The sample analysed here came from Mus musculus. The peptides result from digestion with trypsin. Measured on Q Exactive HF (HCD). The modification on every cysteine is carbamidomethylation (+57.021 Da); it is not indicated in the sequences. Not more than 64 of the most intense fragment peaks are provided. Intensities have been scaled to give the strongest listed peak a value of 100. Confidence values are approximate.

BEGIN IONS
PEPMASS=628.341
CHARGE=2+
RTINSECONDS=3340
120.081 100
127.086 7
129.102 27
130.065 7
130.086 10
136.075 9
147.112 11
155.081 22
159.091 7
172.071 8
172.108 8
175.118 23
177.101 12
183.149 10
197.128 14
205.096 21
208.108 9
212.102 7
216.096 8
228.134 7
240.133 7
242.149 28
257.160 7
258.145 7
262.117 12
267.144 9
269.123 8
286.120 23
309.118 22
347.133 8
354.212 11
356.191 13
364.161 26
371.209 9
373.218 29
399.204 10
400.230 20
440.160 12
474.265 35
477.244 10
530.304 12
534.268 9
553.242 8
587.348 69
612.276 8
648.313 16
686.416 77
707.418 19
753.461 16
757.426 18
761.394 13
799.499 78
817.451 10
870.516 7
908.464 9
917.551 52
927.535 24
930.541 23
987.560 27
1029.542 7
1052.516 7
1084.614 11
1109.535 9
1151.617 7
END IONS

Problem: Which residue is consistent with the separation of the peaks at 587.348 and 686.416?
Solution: For a gap of 99.068, the match is valine (V), with residue mass 99.068.

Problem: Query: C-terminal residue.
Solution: Arginine, written R.

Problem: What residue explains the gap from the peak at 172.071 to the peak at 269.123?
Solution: A difference of 97.052 is observed; it matches proline (P), residue mass 97.053.

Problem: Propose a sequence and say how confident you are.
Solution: NGPGMLVLTPTR
P(correct): 0.99

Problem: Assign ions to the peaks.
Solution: 172.071 (b2); 175.118 (y1); 212.102 (internal GPG); 269.123 (b3); 286.120 (internal PGM); 309.118 (b4-NH3); 356.191 (y3-NH3); 373.218 (y3); 399.204 (internal PGML); 440.160 (b5-NH3); 474.265 (y4); 553.242 (b6-NH3); 587.348 (y5); 686.416 (y6); 799.499 (y7); 930.541 (y8); 987.560 (y9); 1084.614 (y10)
Probably mixed in: FGGSFLNCVQK/2 at m/z 628.80, with 147.112 (y1); 205.096 (b2); 262.117 (b3); 534.268 (y4); 648.313 (y5); 761.394 (y6); 908.464 (y7); 1052.516 (y9); 1109.535 (y10)